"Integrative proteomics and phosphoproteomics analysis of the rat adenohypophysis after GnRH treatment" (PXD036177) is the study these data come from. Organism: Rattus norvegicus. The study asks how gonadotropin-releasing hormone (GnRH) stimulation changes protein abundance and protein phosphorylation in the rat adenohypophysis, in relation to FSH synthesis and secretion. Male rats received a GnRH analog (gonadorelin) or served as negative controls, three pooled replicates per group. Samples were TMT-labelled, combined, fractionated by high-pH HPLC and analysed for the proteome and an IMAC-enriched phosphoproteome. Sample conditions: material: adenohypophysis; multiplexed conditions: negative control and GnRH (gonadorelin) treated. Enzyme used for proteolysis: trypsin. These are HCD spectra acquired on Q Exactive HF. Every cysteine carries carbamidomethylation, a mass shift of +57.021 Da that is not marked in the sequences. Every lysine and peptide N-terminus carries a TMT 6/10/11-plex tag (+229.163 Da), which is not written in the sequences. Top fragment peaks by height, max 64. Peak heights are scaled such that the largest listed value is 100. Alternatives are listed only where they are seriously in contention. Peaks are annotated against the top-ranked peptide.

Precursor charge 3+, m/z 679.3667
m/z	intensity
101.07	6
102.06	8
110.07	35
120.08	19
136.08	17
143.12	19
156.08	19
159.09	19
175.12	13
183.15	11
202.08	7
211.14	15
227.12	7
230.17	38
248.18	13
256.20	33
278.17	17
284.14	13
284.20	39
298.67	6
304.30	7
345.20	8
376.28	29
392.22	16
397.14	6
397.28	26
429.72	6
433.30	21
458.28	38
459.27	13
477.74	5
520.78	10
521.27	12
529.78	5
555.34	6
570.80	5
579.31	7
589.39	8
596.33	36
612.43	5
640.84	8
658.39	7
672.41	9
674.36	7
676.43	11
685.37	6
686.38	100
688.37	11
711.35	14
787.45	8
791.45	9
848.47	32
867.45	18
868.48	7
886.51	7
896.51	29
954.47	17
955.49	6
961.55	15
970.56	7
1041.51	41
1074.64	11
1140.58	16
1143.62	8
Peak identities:
b4	686.38
y10	1041.51
b2	458.28
cleaved tag	230.17
y5	596.33
immonium H	110.07
b6	896.51
y8	867.45
y9	954.47
y11	1140.58
y6	711.35
y1	175.12
y4	459.27
b1	345.20
y5-NH3	579.31
y5(2+)	298.67
b3	555.34
y9(2+)	477.74
y11(2+)	570.80
Suggested sequence: DIPMPLVSSGVDHGNLR
How sure: almost certain
Elemental formula: C85[13C]4H147N24[15N]O27S
Error: +2.9 ppm
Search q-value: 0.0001
Observed mass: 2035.078 Da
Stretches of unproven order: P5-L6, G10-V11, G14-L16